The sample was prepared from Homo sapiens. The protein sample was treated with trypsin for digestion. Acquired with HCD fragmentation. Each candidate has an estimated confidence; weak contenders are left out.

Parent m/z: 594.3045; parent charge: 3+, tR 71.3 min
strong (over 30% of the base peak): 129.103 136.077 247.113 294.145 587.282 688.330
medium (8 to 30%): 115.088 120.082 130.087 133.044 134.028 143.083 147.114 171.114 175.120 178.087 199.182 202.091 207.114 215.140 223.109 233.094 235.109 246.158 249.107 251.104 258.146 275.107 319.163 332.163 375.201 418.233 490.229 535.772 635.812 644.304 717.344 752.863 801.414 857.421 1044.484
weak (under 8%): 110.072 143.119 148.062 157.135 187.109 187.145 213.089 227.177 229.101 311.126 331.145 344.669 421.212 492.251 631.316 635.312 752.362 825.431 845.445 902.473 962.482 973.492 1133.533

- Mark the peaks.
  175.120  y1 +R
246.158  y2 +A
375.201  y3 +E
490.229  y4 +D
587.282  y5 +P
294.145  y5^2+
688.330  y6 +T
344.669  y6^2+
801.414  y7 +I
973.492  y9 +AT
1133.533  y10 +C[Carbamidomethyl]
631.316  y11^2+ +K
251.104  b2 +YS
421.212  b4 +VA
233.094  b2-H2O
332.163  b3-H2O
962.482  b9-H2O
223.109  a2
143.119  int. VA-CO
171.114  int. VA
187.109  int. SV
187.145  int. TI-CO
213.089  int. PD
215.140  int. TI
258.146  int. SVA
133.044  imm(C(cam))
136.077  imm(Y)

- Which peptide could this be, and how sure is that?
  * YSVAVKC[Carbamidomethyl]ATITPDEAR (0.99)

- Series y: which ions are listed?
  y1, y2, y3, y4, y5, y6, y7, y9, y10 and y11.

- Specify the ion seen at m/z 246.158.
  The ion y2 gives the peak at m/z 246.158; it corresponds to the last 2 residues (AR), charge 1+.

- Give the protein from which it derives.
  Isocitrate dehydrogenase [NADP], mitochondrial (IDH2, P48735), residues 107 to 122.